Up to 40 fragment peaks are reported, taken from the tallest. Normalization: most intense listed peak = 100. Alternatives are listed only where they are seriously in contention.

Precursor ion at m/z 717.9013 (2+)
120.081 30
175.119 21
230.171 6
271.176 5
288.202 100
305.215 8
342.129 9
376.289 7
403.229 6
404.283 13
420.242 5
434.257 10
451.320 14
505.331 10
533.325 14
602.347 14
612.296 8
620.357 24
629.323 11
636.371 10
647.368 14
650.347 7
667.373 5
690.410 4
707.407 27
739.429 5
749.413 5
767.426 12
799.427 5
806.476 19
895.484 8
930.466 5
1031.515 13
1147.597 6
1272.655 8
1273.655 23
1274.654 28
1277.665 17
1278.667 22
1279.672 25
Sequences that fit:
1. (tmtpro)-VTMAVPEDLR [0.99]
Calculated monoisotopic mass: 1433.7873 Da
Mass error: +0.5 ppm
Matched intensity: 49%
Cleavages seen: 8 of 9
Protein: RNA-binding protein FXR2 (FXR2, P51116)
Organism: Homo sapiens
Observed mass: 1433.788 Da
Residues whose order the peaks leave open: P6-E7
Explained peaks: 175.119 y1, 271.176 y2-NH3, 288.202 y2, 305.215 whole tag, 342.129 internal PED, 376.289 a1, 403.229 y3, 404.283 b1, 505.331 b2, 612.296 y5-NH3, 629.323 y5, 636.371 b3, 707.407 b4, 799.427 y7, 806.476 b5, 930.466 y8, 1031.515 y9, 1147.597 b8

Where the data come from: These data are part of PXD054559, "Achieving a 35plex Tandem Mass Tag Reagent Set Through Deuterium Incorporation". The sample was prepared from Homo sapiens. Enzymatic digestion was performed using trypsin. These are HCD spectra.